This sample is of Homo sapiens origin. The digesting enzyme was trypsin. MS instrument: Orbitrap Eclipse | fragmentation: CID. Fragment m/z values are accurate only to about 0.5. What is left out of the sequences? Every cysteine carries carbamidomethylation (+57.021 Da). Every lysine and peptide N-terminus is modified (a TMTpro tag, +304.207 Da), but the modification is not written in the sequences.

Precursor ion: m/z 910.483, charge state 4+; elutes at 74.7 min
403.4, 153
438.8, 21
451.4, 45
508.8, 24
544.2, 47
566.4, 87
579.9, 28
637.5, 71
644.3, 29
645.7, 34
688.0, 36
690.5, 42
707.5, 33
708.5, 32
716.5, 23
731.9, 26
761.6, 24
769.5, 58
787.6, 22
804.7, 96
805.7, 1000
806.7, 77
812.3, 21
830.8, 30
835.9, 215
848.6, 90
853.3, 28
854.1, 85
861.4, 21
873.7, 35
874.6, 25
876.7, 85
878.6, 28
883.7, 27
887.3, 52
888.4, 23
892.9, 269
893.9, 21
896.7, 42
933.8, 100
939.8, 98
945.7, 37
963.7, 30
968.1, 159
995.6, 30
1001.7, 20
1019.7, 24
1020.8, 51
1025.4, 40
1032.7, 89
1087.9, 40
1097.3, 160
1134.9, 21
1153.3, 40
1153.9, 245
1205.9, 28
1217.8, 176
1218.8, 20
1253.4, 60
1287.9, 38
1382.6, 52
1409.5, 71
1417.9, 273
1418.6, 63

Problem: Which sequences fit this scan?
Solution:
- VNGDASPAAAESGAKEELQANGSAPAADK [secure, 99%]

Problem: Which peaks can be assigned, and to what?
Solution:
y5+: 805.7
b24++: 1417.9
b18++: 1153.9
b19++: 1217.8
b17++: 1097.3
b15++: 968.1
y5++: 403.4
b6+: 848.6
b16++: 1032.7
y2+: 566.4
y6+: 876.7
y5+ 13C: 806.7
y3+: 637.5
b20++: 1253.4
y8+: 1020.8
y1+: 451.4
b9+: 1087.9
b11+: 1287.9
y7+: 963.7
y10+: 1205.9
y14++: 853.3
b5+: 761.6
y5-H2O+: 787.6
y9+: 1134.9

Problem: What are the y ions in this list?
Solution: y1, y2, y3, y5, y6, y7, y8, y9, y10 and y14.